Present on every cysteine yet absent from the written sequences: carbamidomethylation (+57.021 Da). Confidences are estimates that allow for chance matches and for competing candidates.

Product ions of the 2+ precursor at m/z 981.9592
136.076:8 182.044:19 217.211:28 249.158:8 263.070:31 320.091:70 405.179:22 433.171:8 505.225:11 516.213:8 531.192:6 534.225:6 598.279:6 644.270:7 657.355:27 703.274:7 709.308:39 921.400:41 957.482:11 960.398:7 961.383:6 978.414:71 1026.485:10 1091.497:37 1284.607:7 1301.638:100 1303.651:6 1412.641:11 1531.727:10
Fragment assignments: {"505.225": "y4", "709.308": "y6", "921.400": "y8", "978.414": "y9", "1091.497": "y10", "1301.638": "y12", "263.070": "b2", "320.091": "b3", "433.171": "b4", "534.225": "b5", "960.398": "y9-H2O", "961.383": "y9-NH3", "1284.607": "y12-NH3", "1412.641": "y13-NH3", "516.213": "b5-H2O", "598.279": "b6-CH4SO", "644.270": "b6-H2O", "405.179": "a4"}
Call: DM(+15.99)GLTQPILGPDGFNDEK
Confidence in the match: almost certain, 99%
Lower-ranked matches: -
Mods: oxidation on M2
Chemical formula: C84H131N21O31S
Intensity explained: 78%
Cleavages seen: 10 of 17
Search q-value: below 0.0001
Protein: ABC transporter substrate-binding protein (IGS65_000420, A0AAX1K2I9)
Protein's organism: Streptococcus mutans
Precursor neutral mass: 1961.904 Da
Residues the ladder does not order: D1-M2, P7-I8, P11-D12, G13-F14, N15-K18

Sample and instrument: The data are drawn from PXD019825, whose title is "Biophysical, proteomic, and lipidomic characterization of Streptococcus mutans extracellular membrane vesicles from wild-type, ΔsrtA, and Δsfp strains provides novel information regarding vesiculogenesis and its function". The sample was sourced from Streptococcus mutans serotype C. Experimental condition: material: cytoplasmic membrane; medium: Terleckyj defined medium; genotype: sfp deletion. Proteins were cut into peptides with trypsin. Source instrument: Q Exactive HF.